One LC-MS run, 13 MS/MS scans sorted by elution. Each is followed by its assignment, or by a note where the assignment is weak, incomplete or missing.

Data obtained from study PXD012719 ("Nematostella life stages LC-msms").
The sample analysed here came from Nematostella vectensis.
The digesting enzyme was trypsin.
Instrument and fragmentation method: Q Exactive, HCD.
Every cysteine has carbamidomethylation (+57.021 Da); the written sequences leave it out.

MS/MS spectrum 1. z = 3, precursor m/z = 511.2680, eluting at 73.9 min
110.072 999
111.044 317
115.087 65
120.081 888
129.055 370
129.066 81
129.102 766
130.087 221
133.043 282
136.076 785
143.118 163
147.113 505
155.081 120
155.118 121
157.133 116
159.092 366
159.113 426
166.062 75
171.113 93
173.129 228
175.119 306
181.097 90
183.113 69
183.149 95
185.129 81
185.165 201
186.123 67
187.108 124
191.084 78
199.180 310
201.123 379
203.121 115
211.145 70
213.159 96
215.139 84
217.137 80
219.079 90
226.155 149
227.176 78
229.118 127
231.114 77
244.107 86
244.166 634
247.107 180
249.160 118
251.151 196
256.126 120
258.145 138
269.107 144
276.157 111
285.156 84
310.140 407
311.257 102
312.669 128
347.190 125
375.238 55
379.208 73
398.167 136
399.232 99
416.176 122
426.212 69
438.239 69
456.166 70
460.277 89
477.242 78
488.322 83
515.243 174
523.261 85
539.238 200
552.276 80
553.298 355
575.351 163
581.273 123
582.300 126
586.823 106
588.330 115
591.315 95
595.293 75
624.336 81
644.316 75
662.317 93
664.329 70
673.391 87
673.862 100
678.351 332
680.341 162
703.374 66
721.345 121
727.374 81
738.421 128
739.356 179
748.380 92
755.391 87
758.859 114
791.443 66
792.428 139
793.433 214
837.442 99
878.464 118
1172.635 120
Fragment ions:
147.113	y1
276.157	y2
347.190	y3
460.277	y4
591.315	y5
678.351	y6
791.443	y7
878.464	y8
251.151	b2
379.208	b3
539.238	b4
739.356	b6
129.102	y1-H2O
130.087	y1-NH3
258.145	y2-H2O
721.345	b6-H2O
110.072	immonium H
133.043	immonium C(cam)
Shortlist:
  IHQCISISMLAEK with an M+2 precursor (prob. 0.99)
Cleavages seen: 11 of 12
Protein: Eukaryotic translation initiation factor 3 subunit E (v1g163572, A7RWP6)

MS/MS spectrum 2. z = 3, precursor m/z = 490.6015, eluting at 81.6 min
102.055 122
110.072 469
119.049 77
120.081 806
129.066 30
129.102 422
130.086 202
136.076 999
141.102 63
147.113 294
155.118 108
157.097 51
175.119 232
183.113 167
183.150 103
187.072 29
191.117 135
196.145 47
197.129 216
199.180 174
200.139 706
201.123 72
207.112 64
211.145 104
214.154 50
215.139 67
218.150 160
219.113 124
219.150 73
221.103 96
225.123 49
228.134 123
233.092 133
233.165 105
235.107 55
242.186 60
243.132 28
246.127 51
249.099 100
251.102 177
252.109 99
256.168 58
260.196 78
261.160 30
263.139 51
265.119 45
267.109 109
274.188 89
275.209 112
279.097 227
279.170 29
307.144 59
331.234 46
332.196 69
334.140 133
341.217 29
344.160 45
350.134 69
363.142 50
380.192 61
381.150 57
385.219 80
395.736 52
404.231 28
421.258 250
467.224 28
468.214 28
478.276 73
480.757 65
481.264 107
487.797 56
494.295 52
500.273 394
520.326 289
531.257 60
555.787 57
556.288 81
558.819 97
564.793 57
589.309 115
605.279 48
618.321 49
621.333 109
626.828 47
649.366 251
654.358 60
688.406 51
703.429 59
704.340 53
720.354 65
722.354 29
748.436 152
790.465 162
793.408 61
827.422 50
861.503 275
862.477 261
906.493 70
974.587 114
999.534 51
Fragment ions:
175.119	y1
274.188	y2
421.258	y3
520.326	y4
649.366	y5
748.436	y6
862.477	y7
999.534	y8
500.273	y8++
564.793	y9++
621.333	y10++
228.134	b2
341.217	b3
404.231	y3-NH3
555.787	y9-H2O++
589.309	b5-H2O
704.340	b6-NH3
200.139	a2
363.142	int(EHN-H2O)
380.192	int(IEH)
381.150	int(EHN)
102.055	immonium E
110.072	immonium H
120.081	immonium F
556.288	y9-H2O++ isotope
Shortlist:
  NLIEHNVEVFVR with an M+1 precursor (prob. 0.99)
Cleavages seen: 10 of 11
Protein: ATP-citrate synthase (NEMVEDRAFT_v1g211386, A7SFA3)

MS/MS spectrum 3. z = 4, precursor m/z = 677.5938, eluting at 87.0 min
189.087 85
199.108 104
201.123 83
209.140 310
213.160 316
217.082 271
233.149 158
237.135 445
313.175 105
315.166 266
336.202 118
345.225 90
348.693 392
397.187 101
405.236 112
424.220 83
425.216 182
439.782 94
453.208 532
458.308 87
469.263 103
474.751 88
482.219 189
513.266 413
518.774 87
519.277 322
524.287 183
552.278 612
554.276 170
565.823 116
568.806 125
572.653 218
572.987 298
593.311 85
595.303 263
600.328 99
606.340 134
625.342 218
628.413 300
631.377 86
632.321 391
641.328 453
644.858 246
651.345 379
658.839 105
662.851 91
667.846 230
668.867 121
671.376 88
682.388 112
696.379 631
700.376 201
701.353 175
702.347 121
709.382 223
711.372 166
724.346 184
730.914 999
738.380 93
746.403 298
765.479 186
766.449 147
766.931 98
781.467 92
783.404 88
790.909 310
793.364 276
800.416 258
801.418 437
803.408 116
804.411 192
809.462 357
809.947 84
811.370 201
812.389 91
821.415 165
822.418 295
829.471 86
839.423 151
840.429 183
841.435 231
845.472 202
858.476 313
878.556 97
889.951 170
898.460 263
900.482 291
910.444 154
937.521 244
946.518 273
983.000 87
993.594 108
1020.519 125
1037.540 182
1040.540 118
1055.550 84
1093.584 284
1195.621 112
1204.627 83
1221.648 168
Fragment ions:
345.225	y3
458.308	y4
628.413	y6
765.479	y7
878.556	y8
439.782	y8++
993.594	y9
565.823	y10++
644.858	y12++
709.382	y13++
790.909	y14++
841.435	y15++
898.460	y16++
237.135	b2
482.219	b4
595.303	b5
724.346	b6
811.370	b7
910.444	b8
700.376	y13-H2O++
889.951	y16-NH3++
983.000	y18-NH3++
793.364	b7-H2O
397.187	b7-H2O++
209.140	a2
315.166	int(VNT)
Shortlist:
  HVMNLESVNTYEGTHDIHGLILGR with an M+2 precursor (prob. 0.99)
Cleavages seen: 17 of 23
Protein: glutaryl-CoA dehydrogenase (ETF) (NEMVEDRAFT_v1g159736, A7RKC0)

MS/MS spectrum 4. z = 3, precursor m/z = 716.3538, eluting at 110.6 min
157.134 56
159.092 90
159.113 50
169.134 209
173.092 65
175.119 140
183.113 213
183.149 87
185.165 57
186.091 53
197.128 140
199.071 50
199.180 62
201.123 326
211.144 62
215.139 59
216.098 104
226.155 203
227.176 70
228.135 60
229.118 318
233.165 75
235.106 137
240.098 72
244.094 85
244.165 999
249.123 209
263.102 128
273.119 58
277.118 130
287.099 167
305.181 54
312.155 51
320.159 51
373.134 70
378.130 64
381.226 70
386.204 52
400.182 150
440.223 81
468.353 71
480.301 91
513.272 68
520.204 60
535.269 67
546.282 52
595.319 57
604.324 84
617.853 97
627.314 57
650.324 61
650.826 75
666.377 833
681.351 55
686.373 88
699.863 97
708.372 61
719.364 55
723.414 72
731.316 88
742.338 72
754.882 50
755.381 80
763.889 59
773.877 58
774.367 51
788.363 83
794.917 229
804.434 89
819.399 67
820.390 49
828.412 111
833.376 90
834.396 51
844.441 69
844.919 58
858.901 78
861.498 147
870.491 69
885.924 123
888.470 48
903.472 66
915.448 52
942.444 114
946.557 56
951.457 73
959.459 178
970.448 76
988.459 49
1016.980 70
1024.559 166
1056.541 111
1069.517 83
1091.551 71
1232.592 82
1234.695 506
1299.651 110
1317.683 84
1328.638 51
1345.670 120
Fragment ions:
244.165	y2
381.226	y3
480.301	y4
595.319	y5
723.414	y6
870.491	y7
1299.651	y10
650.324	y10++
699.863	y11++
763.889	y12++
828.412	y13++
885.924	y14++
959.459	y15++
1016.980	y16++
229.118	b2
226.155	y2-H2O
754.882	y12-H2O++
755.381	y12-NH3++
819.399	y13-H2O++
201.123	a2
373.134	int(DEQ)
378.130	int(DFD)
520.204	int(FDEQ)
159.092	immonium W
650.826	y10++ isotope
Shortlist:
  LDFDEQVNEWFKDVHPK with an M+1 precursor (prob. 0.90)
Cleavages seen: 13 of 16
Protein: Hsp70-interacting protein N-terminal domain-containing protein (NEMVEDRAFT_v1g79755, A7RFM8)

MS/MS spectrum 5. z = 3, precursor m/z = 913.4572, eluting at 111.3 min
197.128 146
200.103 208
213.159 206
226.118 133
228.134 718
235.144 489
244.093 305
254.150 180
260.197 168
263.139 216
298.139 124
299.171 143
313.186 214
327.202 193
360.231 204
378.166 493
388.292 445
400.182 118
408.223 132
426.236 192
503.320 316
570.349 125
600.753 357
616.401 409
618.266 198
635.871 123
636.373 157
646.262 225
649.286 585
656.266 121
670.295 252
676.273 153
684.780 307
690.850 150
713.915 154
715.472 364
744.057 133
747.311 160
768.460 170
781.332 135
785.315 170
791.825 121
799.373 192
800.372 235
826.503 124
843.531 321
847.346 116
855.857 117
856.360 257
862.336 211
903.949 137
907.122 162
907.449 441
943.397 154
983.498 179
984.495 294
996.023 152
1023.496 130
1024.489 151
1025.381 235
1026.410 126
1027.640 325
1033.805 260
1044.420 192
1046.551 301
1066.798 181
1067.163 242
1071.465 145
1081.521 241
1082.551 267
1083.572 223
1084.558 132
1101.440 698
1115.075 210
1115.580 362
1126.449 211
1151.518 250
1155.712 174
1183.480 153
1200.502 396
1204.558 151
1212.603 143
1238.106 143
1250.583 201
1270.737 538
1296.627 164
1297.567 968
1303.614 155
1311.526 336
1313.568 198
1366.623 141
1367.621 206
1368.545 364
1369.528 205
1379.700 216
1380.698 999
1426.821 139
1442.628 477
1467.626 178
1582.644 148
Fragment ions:
260.197	y2
388.292	y3
503.320	y4
616.401	y5
715.472	y6
843.531	y7
1027.640	y9
1155.712	y10
1270.737	y11
635.871	y11++
1426.821	y13
713.915	y13++
996.023	y18++
1046.551	y19++
1115.075	y20++
1238.106	y22++
263.139	b2
378.166	b3
646.262	b5
747.311	b6
862.336	b7
1126.449	b9
1183.480	b10
1311.526	b11
656.266	b11++
1368.545	b12
684.780	b12++
1467.626	b13
1582.644	b14
791.825	b14++
855.857	b15++
826.503	y7-NH3
676.273	b12-NH3++
847.346	b15-NH3++
235.144	a2
618.266	a5
907.122	precursor-H2O+++
907.449	precursor-NH3+++
299.171	int(AQV)
313.186	int(QLA)
400.182	int(QGVD)
636.373	y11++ isotope
856.360	b15++ isotope
1115.580	y20++ isotope
Shortlist:
  YVDMHTDYTGQGVDQLAQVIDKIK with an M+1 precursor (prob. 0.99)
Cleavages seen: 19 of 23
Protein: Thymidylate synthase (NEMVEDRAFT_v1g227987, A7RH38)

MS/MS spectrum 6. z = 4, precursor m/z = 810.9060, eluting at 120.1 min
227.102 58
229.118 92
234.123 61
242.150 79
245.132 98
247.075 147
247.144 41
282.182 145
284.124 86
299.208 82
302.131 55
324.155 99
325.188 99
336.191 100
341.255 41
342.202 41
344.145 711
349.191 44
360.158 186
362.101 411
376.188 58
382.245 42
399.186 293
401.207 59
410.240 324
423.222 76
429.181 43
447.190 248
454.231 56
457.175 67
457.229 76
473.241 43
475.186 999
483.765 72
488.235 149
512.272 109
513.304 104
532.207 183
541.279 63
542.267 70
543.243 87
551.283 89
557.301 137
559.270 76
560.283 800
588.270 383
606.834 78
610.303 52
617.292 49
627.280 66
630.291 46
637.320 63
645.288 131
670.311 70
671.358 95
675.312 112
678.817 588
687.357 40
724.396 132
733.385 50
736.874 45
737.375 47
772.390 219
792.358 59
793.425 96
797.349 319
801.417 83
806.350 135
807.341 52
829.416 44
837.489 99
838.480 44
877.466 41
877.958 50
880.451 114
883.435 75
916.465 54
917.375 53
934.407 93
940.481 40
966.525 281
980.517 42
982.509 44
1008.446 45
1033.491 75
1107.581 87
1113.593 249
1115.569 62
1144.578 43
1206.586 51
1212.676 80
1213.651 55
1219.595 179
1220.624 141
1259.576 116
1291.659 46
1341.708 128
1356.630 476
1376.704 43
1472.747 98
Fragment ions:
349.191	y3
560.283	y5
675.312	y6
806.350	y7
934.407	y8
1033.491	y9
1259.576	y11
630.291	y11++
1356.630	y12
678.817	y12++
883.435	y16++
341.255	b3
513.304	b5
724.396	b7
837.489	b8
966.525	b9
483.765	b9++
1113.593	b10
557.301	b10++
1212.676	b11
606.834	b11++
1341.708	b12
671.358	b12++
1472.747	b13
736.874	b13++
877.466	b16++
917.375	y8-NH3
670.311	y12-NH3++
410.240	b8-H2O++
282.182	int(PAL)
324.155	int(PPE)
325.188	int(PNL)
360.158	int(VEM)
376.188	int(EFV)
423.222	int(PPEV)
429.181	int(EMPA)
454.231	int(PNLE)
551.283	int(PPEVQ)
737.375	b13++ isotope
Shortlist:
  KLVGDPNLEFVEMPALQPPEVQMDPNMAK with an M+3 precursor (prob. 0.98)
Cleavages seen: 18 of 28
Protein: GTP-binding nuclear protein (NEMVEDRAFT_v1g170199, A7SG05)

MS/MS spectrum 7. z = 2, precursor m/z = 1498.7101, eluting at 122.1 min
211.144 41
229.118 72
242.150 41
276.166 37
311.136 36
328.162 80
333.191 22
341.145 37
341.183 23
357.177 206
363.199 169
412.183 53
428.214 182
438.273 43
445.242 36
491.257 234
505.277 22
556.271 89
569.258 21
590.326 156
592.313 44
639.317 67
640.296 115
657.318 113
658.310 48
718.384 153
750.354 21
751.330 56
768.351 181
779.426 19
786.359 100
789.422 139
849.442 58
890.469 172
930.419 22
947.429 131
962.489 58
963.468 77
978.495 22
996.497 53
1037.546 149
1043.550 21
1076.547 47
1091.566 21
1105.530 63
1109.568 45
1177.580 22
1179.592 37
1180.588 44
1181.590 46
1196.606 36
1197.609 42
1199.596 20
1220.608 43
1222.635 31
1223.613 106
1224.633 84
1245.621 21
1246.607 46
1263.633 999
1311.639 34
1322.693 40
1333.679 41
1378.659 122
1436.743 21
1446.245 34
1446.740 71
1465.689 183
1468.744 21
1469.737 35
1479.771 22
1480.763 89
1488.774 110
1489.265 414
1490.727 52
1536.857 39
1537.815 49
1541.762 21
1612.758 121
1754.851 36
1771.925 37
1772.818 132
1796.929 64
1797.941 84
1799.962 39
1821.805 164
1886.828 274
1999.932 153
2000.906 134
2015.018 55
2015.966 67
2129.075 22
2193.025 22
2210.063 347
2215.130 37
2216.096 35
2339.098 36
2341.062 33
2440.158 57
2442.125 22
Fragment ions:
276.166	y2
363.199	y3
491.257	y4
590.326	y5
718.384	y6
789.422	y7
890.469	y8
1037.546	y9
1263.633	y11
1378.659	y12
1465.689	y13
1612.758	y14
1886.828	y16
1999.932	y17
2210.063	y19
1105.530	y19++
2339.098	y20
2440.158	y21
229.118	b2
357.177	b3
428.214	b4
556.271	b5
657.318	b6
786.359	b7
996.497	b9
1223.613	b11
1245.621	y11-H2O
1246.607	y11-NH3
2193.025	y19-NH3
639.317	b6-H2O
640.296	b6-NH3
768.351	b7-H2O
978.495	b9-H2O
1091.566	b10-H2O
211.144	int(PI)
242.150	int(LQ)
328.162	int(QAQ)
438.273	int(PIIN)
Shortlist:
  DLQAQTEPIINCFSDPEFTAQVQSTR with an M+1 precursor (prob. 0.99)
Cleavages seen: 21 of 25

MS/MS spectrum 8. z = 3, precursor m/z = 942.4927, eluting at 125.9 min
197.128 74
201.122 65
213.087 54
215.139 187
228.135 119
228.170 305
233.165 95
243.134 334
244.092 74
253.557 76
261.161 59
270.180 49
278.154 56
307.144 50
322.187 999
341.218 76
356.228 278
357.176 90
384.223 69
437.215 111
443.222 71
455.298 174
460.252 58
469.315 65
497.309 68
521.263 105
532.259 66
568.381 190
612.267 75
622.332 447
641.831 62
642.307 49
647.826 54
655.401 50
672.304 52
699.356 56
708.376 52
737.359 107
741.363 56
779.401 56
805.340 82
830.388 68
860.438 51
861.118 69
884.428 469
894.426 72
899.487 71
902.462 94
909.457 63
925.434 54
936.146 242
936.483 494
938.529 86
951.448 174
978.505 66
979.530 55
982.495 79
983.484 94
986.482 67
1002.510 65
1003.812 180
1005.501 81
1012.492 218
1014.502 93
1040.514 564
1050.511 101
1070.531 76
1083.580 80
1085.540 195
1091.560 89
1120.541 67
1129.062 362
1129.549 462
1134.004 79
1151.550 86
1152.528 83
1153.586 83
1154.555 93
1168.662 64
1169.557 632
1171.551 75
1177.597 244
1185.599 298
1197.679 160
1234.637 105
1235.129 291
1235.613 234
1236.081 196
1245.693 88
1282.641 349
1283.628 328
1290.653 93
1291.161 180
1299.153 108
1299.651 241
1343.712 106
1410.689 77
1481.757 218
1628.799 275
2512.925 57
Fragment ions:
322.187	y2
437.215	y3
622.332	y5
737.359	y6
884.428	y7
983.484	y8
1040.514	y9
1169.557	y10
1282.641	y11
641.831	y11++
1410.689	y12
1481.757	y13
741.363	y13++
1628.799	y14
1085.540	y19++
1129.062	y20++
1185.599	y21++
1235.129	y22++
1299.153	y23++
228.170	b2
356.228	b3
455.298	b4
568.381	b5
655.401	b6
1083.580	b10
1343.712	b12
1151.550	y10-H2O
1152.528	y10-NH3
1120.541	y20-NH3++
1290.653	y23-NH3++
936.146	precursor-H2O+++
936.483	precursor-NH3+++
201.122	int(LS)
215.139	int(EI-CO)
228.135	int(QV)
233.165	int(IF-CO)
243.134	int(EI)
244.092	int(NE)
261.161	int(IF)
341.218	int(QVL)
357.176	int(NEI)
460.252	int(IFAQ)
469.315	int(KQVL)
1291.161	y23-NH3++ isotope
1299.651	y23++ isotope
Shortlist:
  VKQVLSANNEIFAQIEGVFDGKDFR with an M+1 precursor (prob. 0.99)
Cleavages seen: 18 of 24
Protein: Hypoxia up-regulated protein 1 (NEMVEDRAFT_v1g172038, A7SM46)

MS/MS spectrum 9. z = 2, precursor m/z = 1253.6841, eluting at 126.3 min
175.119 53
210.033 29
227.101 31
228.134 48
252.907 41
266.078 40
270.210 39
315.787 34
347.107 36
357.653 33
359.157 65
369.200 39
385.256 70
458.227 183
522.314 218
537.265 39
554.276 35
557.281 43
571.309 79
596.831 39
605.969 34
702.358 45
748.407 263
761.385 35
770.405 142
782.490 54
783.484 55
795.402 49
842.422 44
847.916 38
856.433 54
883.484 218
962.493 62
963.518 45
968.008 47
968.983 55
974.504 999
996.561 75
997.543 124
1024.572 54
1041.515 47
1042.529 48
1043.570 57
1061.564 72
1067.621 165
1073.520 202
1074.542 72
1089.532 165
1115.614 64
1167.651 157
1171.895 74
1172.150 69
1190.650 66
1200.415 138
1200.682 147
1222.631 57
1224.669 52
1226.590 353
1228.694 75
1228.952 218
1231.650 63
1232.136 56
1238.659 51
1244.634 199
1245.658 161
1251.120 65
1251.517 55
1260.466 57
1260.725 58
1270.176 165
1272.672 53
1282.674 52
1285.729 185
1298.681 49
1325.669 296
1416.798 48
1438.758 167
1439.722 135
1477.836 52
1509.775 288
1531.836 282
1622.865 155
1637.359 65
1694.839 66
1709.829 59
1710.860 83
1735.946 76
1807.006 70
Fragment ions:
175.119	y1
385.256	y3
522.314	y4
748.407	y6
974.504	y8
1089.532	y9
1226.590	y10
1325.669	y11
1438.758	y12
1509.775	y13
1622.865	y14
1735.946	y15
1807.006	y16
968.008	y17++
1024.572	y18++
359.157	b3
458.227	b4
571.309	b5
770.405	b7
883.484	b8
996.561	b9
1067.621	b10
1416.798	b13
1531.836	b14
554.276	b5-NH3
227.101	int(PE)
228.134	int(QV)
Shortlist:
  TEQVIQALLALVHDPEPEHPLR with an M+1 precursor (prob. 0.99)
Cleavages seen: 16 of 21
Protein: E2 ubiquitin-conjugating enzyme (NEMVEDRAFT_v1g235862, A7SRR4)

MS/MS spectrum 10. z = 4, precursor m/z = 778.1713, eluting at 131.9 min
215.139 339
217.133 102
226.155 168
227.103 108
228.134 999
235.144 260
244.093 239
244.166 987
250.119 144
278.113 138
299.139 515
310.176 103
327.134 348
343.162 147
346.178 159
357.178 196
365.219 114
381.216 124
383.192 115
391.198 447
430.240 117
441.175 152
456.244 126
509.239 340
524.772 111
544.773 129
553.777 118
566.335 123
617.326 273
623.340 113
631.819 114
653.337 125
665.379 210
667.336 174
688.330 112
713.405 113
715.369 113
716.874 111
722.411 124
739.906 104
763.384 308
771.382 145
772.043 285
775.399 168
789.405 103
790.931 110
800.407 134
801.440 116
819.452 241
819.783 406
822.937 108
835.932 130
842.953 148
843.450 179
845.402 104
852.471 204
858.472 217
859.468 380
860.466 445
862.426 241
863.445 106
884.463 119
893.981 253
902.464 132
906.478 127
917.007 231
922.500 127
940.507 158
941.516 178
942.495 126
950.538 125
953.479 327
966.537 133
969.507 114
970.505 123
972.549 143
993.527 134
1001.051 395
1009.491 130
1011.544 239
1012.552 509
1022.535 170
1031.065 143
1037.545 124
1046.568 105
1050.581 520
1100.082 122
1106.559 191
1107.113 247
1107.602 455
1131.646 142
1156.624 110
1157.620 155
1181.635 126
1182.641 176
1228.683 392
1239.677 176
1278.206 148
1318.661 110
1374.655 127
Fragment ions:
244.166	y2
858.472	y14++
893.981	y15++
950.538	y16++
1001.051	y17++
1050.581	y18++
1107.113	y19++
1228.683	y22++
819.452	y22+++
1278.206	y23++
852.471	y23+++
228.134	b2
391.198	b3
653.337	b5
1009.491	b9
226.155	y2-H2O
941.516	y16-H2O++
244.093	int(GGE)
343.162	int(VGGE)
357.178	int(GGEI)
441.175	int(NYY)
819.783	y22+++ isotope
Shortlist:
  LNYYVGGEIVTIAHLDRPMYLLGYIPK with an M+1 precursor (prob. 0.90)
Cleavages seen: 11 of 26
Protein: Coatomer subunit beta' (NEMVEDRAFT_v1g239070, A7RL77)

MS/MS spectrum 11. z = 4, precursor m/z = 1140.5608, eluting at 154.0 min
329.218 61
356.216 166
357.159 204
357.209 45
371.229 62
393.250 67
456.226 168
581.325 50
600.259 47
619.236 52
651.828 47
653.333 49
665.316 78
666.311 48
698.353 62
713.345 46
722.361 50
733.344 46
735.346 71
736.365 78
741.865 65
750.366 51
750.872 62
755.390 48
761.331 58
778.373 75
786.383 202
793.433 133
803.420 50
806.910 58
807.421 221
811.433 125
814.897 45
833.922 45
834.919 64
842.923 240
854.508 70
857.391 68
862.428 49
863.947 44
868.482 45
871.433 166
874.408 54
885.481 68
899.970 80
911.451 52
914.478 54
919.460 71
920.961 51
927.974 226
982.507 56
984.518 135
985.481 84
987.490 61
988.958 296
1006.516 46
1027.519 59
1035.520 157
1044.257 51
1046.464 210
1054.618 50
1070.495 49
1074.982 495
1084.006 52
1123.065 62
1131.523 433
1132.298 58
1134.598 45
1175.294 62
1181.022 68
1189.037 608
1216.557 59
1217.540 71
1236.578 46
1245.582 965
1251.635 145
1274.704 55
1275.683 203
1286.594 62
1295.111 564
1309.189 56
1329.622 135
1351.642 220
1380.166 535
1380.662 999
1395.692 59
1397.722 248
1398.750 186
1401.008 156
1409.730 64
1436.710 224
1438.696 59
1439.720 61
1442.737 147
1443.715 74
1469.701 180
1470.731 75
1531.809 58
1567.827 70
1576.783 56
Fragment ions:
393.250	y3
581.325	y5
807.421	y7
1035.520	y9
1469.701	y12
735.346	y12++
988.958	y16++
1046.464	y17++
1074.982	y18++
1131.523	y19++
1189.037	y20++
1245.582	y21++
1295.111	y22++
1351.642	y23++
1380.166	y24++
1436.710	y25++
1401.008	y37+++
1438.696	y38+++
356.216	b3
811.433	b7
982.507	b9
750.872	b13++
786.383	b14++
842.923	b15++
927.974	b17++
984.518	b18++
1470.731	b39+++
1236.578	y21-H2O++
1286.594	y22-NH3++
793.433	b7-H2O
741.865	b13-H2O++
833.922	b15-H2O++
919.460	b17-NH3++
357.159	int(PMQ)
456.226	int(PMQV)
1380.662	y24++ isotope
Shortlist:
  EILPMQVGNKTECALLGLVLDLGDTYQDYRDNNPESTFVK with an M+3 precursor (prob. 0.99)
Cleavages seen: 22 of 39
Protein: Cation-transporting P-type ATPase N-terminal domain-containing protein (NEMVEDRAFT_v1g166011, A7S3I0)

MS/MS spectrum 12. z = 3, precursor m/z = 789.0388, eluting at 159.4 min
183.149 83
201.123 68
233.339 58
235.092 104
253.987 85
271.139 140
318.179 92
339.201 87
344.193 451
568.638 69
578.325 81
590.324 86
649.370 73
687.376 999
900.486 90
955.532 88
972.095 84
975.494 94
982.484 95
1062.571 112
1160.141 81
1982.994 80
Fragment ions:
318.179	y3
578.325	y5
649.370	y6
982.484	y9
Shortlist:
  YVFPLDDMAAVCGFEAFINGK with an M+1 precursor (prob. 0.60)

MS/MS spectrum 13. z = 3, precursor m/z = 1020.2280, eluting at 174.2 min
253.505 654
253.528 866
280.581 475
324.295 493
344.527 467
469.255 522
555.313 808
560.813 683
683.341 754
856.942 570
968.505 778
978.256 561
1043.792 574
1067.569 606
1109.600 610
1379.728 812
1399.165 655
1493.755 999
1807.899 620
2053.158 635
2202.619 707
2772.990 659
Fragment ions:
968.505	y8
1067.569	y9
1379.728	y12
1493.755	y14
1109.600	b12
683.341	b8-H2O
Shortlist:
  SEAGSIGVPVVLLVLEGGPNTVATMYELIK with an M+2 precursor (prob. 0.60)